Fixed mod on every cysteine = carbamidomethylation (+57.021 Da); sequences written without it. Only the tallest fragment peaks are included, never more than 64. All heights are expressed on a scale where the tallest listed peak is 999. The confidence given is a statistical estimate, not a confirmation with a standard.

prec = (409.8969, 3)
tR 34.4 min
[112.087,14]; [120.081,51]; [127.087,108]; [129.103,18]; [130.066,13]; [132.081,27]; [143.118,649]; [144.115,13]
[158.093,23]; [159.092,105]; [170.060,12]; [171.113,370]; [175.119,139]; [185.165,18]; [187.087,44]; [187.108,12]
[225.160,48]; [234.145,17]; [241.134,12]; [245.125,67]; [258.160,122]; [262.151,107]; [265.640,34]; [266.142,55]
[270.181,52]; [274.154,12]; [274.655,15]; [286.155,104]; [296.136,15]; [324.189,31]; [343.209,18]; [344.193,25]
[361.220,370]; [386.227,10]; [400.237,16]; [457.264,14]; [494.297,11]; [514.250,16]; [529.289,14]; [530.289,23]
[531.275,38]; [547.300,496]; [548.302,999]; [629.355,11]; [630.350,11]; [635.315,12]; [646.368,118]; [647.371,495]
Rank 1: no peptide assigned

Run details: Organisms in this study: Homo sapiens and Mycobacterium tuberculosis H37Rv. EBC lyophilised; 35 µg protein in 5% SDS, TCEP/chloroacetamide, S-Trap trypsin digestion; nanoLC C18 50 cm, 60 min gradient, Q Exactive HF-X DDA top12 HCD; Mascot search against human and M. tuberculosis H37Rv. Conditions of this sample: material: exhaled breath condensate; extract: total protein, trypsin digest. Protein cleavage by trypsin. Instrument | Q Exactive HF-X.